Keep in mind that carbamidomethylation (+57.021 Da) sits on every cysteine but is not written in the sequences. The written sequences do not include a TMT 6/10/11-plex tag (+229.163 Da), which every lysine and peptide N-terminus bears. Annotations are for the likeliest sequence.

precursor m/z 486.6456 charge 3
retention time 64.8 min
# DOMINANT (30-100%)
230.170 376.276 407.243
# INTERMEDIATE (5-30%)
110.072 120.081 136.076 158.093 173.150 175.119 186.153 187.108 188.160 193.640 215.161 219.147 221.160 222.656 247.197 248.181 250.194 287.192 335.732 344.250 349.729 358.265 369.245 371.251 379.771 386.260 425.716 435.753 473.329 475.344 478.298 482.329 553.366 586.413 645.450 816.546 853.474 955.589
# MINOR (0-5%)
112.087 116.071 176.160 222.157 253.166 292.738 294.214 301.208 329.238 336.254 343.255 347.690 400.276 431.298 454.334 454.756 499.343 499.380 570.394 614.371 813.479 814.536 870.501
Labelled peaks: 376.28 y1 | 475.34 y2 | 645.45 y4 | 193.64 b1++ | 570.39 b3 | 349.73 b4++ | 813.48 b5 | 407.24 b5++ | 870.50 b6 | 435.75 b6++ | 358.27 y1-H2O | 482.33 b2-NH3 | 553.37 b3-NH3 | 853.47 b6-NH3 | 112.09 Imm-R-NH3 | 230.17 tag ion
Call: RLAQDGLVK
Confidence: confident
Modifications: only the fixed ones | Chemical formula: C59[13C]8H118N16[15N]2O17 | Calculated monoisotopic mass: 1456.9131 Da | Backbone bonds with an ion: 7 of 8 | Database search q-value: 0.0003 | Residues whose order the peaks leave open: L2-A3

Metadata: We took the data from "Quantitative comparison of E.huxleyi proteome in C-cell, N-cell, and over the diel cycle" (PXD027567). The sample under study is from Emiliania huxleyi. The protease here was trypsin. Instrument: Q Exactive HF, HCD.